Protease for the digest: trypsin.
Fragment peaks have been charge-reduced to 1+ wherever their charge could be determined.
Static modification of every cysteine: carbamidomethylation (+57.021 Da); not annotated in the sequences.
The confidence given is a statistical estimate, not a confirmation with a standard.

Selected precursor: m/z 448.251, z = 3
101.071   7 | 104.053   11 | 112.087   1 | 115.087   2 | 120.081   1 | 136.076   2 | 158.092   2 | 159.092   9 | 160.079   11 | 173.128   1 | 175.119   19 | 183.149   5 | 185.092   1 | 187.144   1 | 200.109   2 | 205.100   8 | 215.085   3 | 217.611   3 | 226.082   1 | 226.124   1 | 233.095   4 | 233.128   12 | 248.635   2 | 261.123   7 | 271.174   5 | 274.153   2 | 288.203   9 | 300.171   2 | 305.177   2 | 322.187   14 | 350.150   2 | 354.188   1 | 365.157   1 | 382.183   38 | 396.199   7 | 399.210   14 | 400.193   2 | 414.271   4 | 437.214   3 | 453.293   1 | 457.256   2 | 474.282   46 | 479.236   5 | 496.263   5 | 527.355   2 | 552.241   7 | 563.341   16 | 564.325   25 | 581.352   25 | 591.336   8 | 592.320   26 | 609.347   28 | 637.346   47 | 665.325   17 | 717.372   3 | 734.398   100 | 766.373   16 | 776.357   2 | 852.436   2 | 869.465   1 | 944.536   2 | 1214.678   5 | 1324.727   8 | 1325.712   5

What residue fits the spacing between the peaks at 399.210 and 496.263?
Peak-to-peak difference 97.053; matches proline (P), residue mass 97.053.

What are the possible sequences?
QNRPIPYWIR
Certainty: almost certain, 99%
Alternatives: none in contention

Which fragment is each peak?
* 175.119 = y1
* 288.203 = y2
* 474.282 = y3
* 637.346 = y4
* 734.398 = y5
* 944.536 = y7
* 1214.678 = y9
* 399.210 = b3
* 200.109 = b3²⁺
* 496.263 = b4
* 248.635 = b4²⁺
* 609.347 = b5
* 305.177 = b5²⁺
* 869.465 = b7
* 158.092 = y1-NH3
* 271.174 = y2-NH3
* 457.256 = y3-NH3
* 717.372 = y5-NH3
* 226.082 = b2-NH3
* 382.183 = b3-NH3
* 479.236 = b4-NH3
* 591.336 = b5-H2O
* 592.320 = b5-NH3
* 852.436 = b7-NH3
* 101.071 = a1
* 581.352 = a5
* 233.128 = internal PY-CO
* 261.123 = internal PY
* 300.171 = internal WI
* 350.150 = internal YW
* 112.087 = immonium R-NH3
* 136.076 = immonium Y
* 159.092 = immonium W